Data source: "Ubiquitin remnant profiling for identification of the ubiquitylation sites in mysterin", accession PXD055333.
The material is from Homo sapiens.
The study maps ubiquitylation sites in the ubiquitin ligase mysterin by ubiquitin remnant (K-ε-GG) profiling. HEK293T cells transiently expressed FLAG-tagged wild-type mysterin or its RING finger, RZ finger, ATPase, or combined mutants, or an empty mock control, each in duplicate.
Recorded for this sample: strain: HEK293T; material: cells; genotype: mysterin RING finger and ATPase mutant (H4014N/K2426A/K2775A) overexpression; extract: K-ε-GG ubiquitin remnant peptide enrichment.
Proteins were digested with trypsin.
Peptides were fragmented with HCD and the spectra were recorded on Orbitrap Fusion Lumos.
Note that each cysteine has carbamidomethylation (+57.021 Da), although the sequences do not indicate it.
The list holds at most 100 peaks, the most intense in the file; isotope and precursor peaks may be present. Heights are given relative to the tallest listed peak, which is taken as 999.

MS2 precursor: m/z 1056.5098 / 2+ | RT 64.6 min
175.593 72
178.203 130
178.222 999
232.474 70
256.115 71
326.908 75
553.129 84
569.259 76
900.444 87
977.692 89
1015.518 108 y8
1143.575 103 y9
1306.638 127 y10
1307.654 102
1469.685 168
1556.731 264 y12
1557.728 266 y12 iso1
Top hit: GANAK(+114.04)SYYQSSVQYLYR
Match probability: 90%
Modifications: a diglycine remnant of ubiquitin on K5; Monoisotopic mass: 2111.0072 Da; Precursor mass error: -1.0 ppm; Share of listed intensity explained: 30%; Backbone bonds with an ion: 4 of 16; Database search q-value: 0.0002; Protein match: Dynein axonemal assembly factor 5 (DNAAF5, Q86Y56); Position in protein: 776-792; Organism: Homo sapiens